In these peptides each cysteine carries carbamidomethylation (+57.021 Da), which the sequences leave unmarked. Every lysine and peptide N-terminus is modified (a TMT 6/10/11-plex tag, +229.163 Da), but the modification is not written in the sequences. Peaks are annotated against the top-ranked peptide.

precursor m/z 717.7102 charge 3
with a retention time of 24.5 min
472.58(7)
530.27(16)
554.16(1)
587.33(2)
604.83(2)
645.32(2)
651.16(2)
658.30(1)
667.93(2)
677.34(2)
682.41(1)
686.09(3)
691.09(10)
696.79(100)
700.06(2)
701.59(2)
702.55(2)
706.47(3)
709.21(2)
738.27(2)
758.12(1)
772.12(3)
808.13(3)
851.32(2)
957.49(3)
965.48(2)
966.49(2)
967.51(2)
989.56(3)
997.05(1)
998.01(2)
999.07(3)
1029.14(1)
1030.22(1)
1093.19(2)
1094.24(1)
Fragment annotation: 472.58 (b4^2+), 530.27 (b5^2+), 604.83 (y10^2+), 651.16 (b7^2+), 706.47 (b8-18^2+), 772.12 (b9^2+)
Top candidate: QIKDDNQEIASM[+15.9949]ER [highly likely, 90%]
Mods: oxidation on M12
Formula: C83[13C]8H153N23[15N]2O32S
Theoretical neutral mass: 2150.1043 Da
Mass error: +2.1 ppm
Intensity explained: 17%
Bonds covered: 4 of 13
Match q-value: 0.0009
Observed mass: 2150.109 Da
Stretches of unproven order: Q1-D4, N6-Q7, E8-I9, A10-R14

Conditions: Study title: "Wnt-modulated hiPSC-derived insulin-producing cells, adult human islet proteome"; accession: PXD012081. The sample was prepared from Homo sapiens. Enzyme: trypsin. Recorded with CID fragmentation (instrument: Orbitrap Fusion). Low-resolution MS/MS; allow 0.5 m/z on fragment masses.